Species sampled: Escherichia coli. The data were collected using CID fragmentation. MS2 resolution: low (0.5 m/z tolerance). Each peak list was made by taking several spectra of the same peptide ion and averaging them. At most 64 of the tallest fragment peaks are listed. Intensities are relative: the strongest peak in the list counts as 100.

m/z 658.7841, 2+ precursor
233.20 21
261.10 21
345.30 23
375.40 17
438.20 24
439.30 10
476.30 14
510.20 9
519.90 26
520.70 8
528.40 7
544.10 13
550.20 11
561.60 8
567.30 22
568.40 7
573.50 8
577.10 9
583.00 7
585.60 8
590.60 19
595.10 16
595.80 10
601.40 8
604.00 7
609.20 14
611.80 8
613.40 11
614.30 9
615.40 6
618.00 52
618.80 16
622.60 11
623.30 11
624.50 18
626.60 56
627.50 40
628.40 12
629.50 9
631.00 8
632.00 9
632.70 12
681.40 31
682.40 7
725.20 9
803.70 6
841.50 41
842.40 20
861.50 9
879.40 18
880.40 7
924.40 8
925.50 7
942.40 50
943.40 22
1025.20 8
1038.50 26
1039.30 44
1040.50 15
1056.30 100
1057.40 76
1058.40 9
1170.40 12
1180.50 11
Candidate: M[Oxidation]INTC[Carbamidomethyl]NEYQK
Est. probability: 0.99
PTMs: oxidation on M1 and carbamidomethylation on C5; Molecular formula: C53H85N15O20S2; Monoisotopic mass: 1315.5537 Da; Matched intensity: 48%; Cleavages seen: 8 of 9; Protein: Hemolysin E, chromosomal (hlyE, P77335); Location: 281-290; Protein's organism: Escherichia coli
Annotation: 1056.30: y8+ | 1057.40: y8+ isotope | 942.40: y7+ | 841.50: y6+ | 681.40: y5+ | 1038.50: y8-H2O+ | 438.20: y3+ | 567.30: y4+ | 943.40: y7+ isotope | 261.10: b2+ | 233.20: a2+ | 842.40: y6+ isotope | 879.40: b7+ | 375.40: b3+ | 476.30: b4+ | 1170.40: b9+ | 550.20: y4-NH3+ | 924.40: y7-H2O+ | 585.60: y9++ | 682.40: y5+ isotope | 880.40: b7+ isotope | 568.40: y4+ isotope